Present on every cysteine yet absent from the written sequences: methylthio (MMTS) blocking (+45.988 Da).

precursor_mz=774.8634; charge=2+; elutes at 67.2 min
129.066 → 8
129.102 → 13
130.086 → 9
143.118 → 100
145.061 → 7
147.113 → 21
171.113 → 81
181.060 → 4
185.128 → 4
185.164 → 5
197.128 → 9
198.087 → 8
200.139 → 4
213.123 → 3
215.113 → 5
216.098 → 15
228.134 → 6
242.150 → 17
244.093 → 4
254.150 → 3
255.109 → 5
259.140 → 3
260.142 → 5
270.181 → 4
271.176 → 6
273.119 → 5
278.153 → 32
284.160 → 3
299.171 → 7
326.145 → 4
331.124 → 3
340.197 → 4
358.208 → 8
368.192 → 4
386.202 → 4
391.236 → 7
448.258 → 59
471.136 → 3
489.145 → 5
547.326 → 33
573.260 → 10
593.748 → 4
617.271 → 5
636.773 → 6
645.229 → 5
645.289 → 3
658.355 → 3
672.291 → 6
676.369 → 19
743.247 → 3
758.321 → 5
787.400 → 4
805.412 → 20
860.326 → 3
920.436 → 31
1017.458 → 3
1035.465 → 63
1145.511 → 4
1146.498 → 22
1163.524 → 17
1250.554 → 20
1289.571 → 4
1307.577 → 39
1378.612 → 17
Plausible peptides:
#1 GLAGSQDDEEVGLMK [0.99]
Elemental formula: C63H105N17O26S; Calculated monoisotopic mass: 1547.7137 Da; Share of listed intensity explained: 90%; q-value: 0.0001; Measured neutral mass: 1547.712 Da; Residues the ladder does not order: G1-L2
Peak identities: 129.066 (int(AG)); 129.102 (y1-H2O); 130.086 (y1-NH3); 143.118 (a2); 145.061 (int(GS)); 147.113 (y1); 171.113 (b2); 185.128 (int(LA)); 198.087 (int(SQ-H2O)); 216.098 (int(SQ)); 242.150 (b3); 244.093 (int(QD)); 255.109 (int(GSQ-H2O)); 260.142 (y2-H2O); 270.181 (int(VGL)); 271.176 (a4); 273.119 (int(GSQ)); 278.153 (y2); 299.171 (b4); 331.124 (int(SQD)); 358.208 (a5); 368.192 (b5-H2O); 386.202 (b5); 391.236 (y3); 448.258 (y4); 489.145 (int(DDEE)); 547.326 (y5); 573.260 (y10-H2O^2); 617.271 (y11-NH3^2); 645.289 (y12-H2O^2); 658.355 (y6-H2O); 676.369 (y6); 787.400 (y7-H2O); 805.412 (y7); 920.436 (y8); 1017.458 (y9-H2O); 1035.465 (y9); 1145.511 (y10-H2O); 1146.498 (y10-NH3); 1163.524 (y10); 1250.554 (y11); 1289.571 (y12-H2O); 1307.577 (y12); 1378.612 (y13)

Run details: The sample is from Marchantia polymorpha. The enzyme used for digestion was trypsin. Instrument used: Orbitrap Exploris 480. Fragmentation used: HCD.